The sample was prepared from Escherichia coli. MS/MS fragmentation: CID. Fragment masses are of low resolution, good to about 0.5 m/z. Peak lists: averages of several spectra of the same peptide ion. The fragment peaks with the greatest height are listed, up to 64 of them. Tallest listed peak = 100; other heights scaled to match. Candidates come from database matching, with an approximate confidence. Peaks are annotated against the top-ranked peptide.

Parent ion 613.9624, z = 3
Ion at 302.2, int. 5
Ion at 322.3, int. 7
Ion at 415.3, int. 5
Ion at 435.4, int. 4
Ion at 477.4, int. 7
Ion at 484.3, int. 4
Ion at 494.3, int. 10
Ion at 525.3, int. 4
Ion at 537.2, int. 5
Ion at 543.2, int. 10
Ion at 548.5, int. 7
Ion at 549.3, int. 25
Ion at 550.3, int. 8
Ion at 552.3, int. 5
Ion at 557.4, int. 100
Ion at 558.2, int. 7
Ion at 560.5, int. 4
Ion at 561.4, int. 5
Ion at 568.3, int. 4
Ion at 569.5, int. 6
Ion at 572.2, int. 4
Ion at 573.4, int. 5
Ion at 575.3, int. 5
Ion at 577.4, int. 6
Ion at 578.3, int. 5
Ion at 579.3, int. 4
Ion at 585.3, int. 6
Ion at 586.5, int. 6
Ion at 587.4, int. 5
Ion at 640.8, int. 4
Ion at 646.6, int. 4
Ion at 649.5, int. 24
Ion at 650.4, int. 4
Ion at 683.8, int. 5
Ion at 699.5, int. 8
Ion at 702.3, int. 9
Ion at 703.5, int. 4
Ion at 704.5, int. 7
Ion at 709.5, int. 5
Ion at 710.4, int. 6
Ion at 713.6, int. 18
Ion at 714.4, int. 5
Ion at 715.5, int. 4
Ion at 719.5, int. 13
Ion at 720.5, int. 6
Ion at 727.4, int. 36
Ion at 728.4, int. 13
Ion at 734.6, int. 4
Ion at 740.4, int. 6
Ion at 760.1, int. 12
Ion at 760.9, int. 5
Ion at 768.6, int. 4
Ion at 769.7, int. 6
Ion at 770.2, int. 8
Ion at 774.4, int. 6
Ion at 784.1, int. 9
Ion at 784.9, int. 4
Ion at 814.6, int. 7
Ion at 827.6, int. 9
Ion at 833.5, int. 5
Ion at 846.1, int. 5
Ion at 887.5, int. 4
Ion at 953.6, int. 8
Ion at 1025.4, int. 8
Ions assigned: 322.3 y2 +FR, 549.3 y4 +NL, 719.5 y6 +GI, 953.6 y8 +SM[+15.9949], 477.4 y8++, 557.4 y9++ +C[+57.0215], 649.5 y11++ +AI, 713.6 y12++ +Q, 827.6 y14++ +DL, 302.2 b3 +DAD, 415.3 b4 +L, 543.2 b5 +Q, 727.4 b7 +AI, 887.5 b8 +C[+57.0215], 760.1 b14++, 702.3 y6-NH3, 525.3 b5-H2O, 550.3 y4 isotope, 720.5 y6 isotope, 728.4 b7 isotope
Candidate sequences:
  DADLQAIC[+57.0215]SM[+15.9949]GINLFR [secure, 99%]
PTMs: carbamidomethylation on C8 and oxidation on M10 | Formula: C77H126N22O26S2 | Bond coverage: 9 of 15 | Protein: Methionine--tRNA ligase (metG, P00959) | Location: 471-486 | Residues whose order the peaks leave open: D1-A2, A6-I7, S9-M10, G11-I12, N13-L14, F15-R16